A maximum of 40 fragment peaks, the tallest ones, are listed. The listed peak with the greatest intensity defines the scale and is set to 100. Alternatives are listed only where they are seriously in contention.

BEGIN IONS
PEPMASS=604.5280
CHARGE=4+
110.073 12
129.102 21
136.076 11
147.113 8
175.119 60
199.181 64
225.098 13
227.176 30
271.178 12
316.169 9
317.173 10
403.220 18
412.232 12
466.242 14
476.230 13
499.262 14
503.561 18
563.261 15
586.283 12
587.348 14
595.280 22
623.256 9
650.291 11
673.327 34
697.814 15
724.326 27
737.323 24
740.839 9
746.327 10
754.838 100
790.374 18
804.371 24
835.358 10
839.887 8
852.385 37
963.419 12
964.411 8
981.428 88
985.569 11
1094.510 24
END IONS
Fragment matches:
y1: 175.119
y4: 476.230
y5: 563.261
y6: 650.291
y7: 737.323
b5: 623.256
b11(2+): 697.814
b12(2+): 754.838
b12(3+): 503.561
b13(2+): 804.371
b14(2+): 839.887
y4-CH4SO: 412.232
y5-CH4SO: 499.262
y7-CH4SO: 673.327
b12-NH3(2+): 746.327
Imm-H: 110.073
Imm-Y: 136.076
First choice: [-17.0265]-QPHNYYSHRVENVASSSGPM[+15.9949]R (confidence 90%)
Modified residues: cyclisation to pyroglutamate on the N-terminus and oxidation on M20
Monoisotopic mass: 2414.0822 Da
Precursor error: +0.3 ppm
Intensity explained: 44%
Backbone bonds with an ion: 9 of 20
Protein match: Laminin subunit beta-3 (LAMB3, Q13751)
Precursor neutral mass: 2414.083 Da

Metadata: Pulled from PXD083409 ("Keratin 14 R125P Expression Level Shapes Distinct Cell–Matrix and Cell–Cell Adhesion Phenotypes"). The sample was prepared from Homo sapiens. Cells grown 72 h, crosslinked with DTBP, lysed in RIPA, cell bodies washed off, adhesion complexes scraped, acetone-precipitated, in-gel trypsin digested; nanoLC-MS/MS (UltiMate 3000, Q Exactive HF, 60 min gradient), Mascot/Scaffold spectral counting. Experimental condition: material: integrin adhesion complexes from keratinocytes; time: 72 h culture; extract: DTBP-crosslinked integrin adhesion complex isolation, in-gel trypsin digestion. The peptides result from digestion with trypsin. The instrument in this experiment was Q Exactive HF.